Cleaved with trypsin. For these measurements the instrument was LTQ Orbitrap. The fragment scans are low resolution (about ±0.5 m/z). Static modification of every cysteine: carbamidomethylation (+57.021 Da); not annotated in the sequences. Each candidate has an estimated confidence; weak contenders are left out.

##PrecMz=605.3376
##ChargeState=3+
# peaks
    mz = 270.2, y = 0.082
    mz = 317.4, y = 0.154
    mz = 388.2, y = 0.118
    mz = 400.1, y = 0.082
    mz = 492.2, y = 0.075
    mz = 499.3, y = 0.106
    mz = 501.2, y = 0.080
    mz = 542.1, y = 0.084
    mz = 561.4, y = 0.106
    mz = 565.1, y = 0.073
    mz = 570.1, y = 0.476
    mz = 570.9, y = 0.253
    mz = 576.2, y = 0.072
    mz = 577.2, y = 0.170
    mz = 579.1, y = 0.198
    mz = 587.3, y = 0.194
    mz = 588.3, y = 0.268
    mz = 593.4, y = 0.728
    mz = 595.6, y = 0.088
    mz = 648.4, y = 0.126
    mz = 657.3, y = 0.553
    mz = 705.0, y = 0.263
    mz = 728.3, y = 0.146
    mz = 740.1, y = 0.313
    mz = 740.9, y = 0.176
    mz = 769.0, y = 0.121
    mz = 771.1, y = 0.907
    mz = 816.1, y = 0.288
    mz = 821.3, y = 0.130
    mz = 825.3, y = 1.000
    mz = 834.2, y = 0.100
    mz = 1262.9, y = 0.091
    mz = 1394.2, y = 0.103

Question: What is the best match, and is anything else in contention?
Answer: DGTPFVDVLAAAGVLAGIK
ID confidence: 99%

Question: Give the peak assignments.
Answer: 317.4 is y3, 388.2 is y4, 400.1 is y9++, 492.2 is y11++, 499.3 is b10-H2O++, 501.2 is y5, 542.1 is y12++, 570.1 is b12-H2O++, 579.1 is b12++, 648.4 is b14-H2O++, 657.3 is y7 or b14++, 705.0 is b15-H2O++, 728.3 is y8, 740.1 is b16-H2O++, 769.0 is b17-H2O++, 771.1 is y16++, 821.3 is y17++, 825.3 is b18-H2O++, 834.2 is b18++